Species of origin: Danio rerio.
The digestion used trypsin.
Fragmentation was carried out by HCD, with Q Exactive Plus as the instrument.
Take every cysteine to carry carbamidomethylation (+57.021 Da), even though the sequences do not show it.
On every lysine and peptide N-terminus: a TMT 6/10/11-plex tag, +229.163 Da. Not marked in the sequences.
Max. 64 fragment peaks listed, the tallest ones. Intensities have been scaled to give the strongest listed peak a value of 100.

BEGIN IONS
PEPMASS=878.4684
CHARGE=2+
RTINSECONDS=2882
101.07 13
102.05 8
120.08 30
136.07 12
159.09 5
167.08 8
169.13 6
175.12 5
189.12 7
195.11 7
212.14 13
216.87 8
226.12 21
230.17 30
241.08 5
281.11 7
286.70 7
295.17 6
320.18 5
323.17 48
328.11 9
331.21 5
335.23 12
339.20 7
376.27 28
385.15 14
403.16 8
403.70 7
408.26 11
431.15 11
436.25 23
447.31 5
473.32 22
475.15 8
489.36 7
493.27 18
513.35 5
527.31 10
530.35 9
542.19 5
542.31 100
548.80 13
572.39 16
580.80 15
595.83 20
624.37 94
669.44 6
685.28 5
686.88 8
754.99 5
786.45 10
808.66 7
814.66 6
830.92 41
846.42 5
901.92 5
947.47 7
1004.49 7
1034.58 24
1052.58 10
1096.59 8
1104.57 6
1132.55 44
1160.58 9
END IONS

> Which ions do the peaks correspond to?
y2 = 189.12; y5 = 527.31; y6 = 624.37; b1 = 331.21; b6 = 947.47; b7 = 1004.49; b8 = 1132.55; b3-H3PO4 = 542.31; b8-H3PO4 = 1034.58; internal-QPP = 323.17; internal-PQL = 339.20; internal-PPQL = 436.25; internal-PPLGQ = 493.27; imm. Q = 101.07; cleaved tag = 230.17

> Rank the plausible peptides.
1. TQT(ph)PPLGQPPQLGL (0.99)